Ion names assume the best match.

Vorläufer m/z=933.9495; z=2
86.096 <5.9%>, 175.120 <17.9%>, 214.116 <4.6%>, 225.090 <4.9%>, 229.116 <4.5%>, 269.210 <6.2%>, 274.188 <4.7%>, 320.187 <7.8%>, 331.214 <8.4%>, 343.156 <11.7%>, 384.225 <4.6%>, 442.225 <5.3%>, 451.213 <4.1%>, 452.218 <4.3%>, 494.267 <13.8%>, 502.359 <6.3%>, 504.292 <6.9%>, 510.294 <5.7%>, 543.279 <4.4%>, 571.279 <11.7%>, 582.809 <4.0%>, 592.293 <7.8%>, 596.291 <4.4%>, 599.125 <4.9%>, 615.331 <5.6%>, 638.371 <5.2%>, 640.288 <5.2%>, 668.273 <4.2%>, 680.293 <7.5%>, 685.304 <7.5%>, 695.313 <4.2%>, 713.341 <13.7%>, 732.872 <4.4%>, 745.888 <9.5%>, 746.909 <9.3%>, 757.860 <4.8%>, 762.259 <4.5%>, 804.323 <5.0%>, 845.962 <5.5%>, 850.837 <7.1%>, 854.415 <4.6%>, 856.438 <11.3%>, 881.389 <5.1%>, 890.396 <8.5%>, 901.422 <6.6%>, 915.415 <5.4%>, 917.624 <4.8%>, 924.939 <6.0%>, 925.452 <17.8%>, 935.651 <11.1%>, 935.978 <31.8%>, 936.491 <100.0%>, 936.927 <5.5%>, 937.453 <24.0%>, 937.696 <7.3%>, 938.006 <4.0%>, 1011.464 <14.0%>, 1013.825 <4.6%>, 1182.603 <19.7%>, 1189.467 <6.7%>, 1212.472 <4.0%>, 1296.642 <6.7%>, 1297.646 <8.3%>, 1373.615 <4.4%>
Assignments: 175.12 = y(1)+ +R | 274.19 = y(2)+ +V | 331.21 = y(3)+ +G | 494.27 = y(4)+ +Y | 856.44 = y(7)+ +PQH | 543.28 = y(9)++ +QT | 1182.60 = y(10)+ +P | 1296.64 = y(11)+ +N | 713.34 = y(12)++ +E | 214.12 = b(2)+ +VN | 442.23 = b(4)+ +ID | 571.28 = b(5)+ +E | 685.30 = b(6)+ +N | 1011.46 = b(9)+ +PQT | 582.81 = y(10)-H2O++ | 924.94 = precursor-H2O++ | 925.45 = precursor-NH3++ | 86.10 = immonium L/I | 1297.65 = y(11)+ M+1
Rank 1: VNIDENPQTPQHYGVR
Chance of being right: 0.99
Alternatives: none
Modified residues: none
Theoretical neutral mass: 1865.9020 Da
Precursor error: -9.4 ppm
Intensity explained: 31%
Bond coverage: 10 of 15
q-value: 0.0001
From protein: Thioredoxin (trxA, G4T0L3)
Taxon: Methylotuvimicrobium alcaliphilum
Precursor neutral mass: 1865.884 Da

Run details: Sample species: Methylotuvimicrobium alcaliphilum 20Z. Recorded for this sample: material: cells; medium: Pi medium with methane. Proteolysis was carried out with trypsin. These spectra were measured on 6550 iFunnel Q-TOF LC/MS.